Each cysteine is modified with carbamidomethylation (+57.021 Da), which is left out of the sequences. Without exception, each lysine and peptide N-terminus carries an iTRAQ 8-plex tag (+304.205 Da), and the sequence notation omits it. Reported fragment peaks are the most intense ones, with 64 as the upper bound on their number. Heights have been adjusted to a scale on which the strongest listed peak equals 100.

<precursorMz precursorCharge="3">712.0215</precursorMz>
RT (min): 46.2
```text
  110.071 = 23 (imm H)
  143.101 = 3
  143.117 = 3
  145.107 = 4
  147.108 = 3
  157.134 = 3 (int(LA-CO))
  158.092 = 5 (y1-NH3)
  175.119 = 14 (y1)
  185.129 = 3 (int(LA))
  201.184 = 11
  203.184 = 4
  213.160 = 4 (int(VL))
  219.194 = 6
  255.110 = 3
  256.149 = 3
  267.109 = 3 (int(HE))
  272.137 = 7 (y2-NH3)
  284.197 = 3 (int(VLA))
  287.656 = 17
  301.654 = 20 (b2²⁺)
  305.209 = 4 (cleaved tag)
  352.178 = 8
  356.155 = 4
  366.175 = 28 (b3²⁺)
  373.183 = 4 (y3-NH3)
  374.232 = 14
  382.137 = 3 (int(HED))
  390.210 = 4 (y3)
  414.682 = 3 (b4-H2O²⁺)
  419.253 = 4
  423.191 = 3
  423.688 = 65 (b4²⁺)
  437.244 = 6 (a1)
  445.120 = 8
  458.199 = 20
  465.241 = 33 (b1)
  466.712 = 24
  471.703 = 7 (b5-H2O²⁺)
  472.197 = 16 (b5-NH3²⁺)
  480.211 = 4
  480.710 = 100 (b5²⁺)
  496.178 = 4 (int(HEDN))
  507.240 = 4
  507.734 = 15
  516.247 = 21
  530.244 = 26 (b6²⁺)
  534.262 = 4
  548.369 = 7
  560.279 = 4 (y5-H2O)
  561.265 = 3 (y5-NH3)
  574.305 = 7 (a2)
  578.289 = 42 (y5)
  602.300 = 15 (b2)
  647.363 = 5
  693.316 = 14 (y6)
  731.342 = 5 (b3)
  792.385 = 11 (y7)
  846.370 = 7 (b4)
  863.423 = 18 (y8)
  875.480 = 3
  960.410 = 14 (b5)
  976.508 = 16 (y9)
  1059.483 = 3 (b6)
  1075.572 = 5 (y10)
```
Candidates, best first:
1. CHEDNVVLAVDSTTNR | 0.99
Mods: only the fixed ones
Precursor mass error: -0.0 ppm
Matched intensity: 73%
Backbone bonds with an ion: 13 of 15
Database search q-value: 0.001
Source protein: Translation initiation factor eIF2B subunit epsilon (Eif2b5, Q64350)
Location: 191-206
Neutral mass: 2133.043 Da
Order not fixed by the main ion series: S12-T13, T14-N15

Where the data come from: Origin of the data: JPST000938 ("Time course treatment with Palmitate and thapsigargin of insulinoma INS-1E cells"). The sample analysed here came from Rattus rattus. Digestion of the proteins employed trypsin. Tandem mass spectra were obtained on LTQ Orbitrap Velos by means of HCD fragmentation.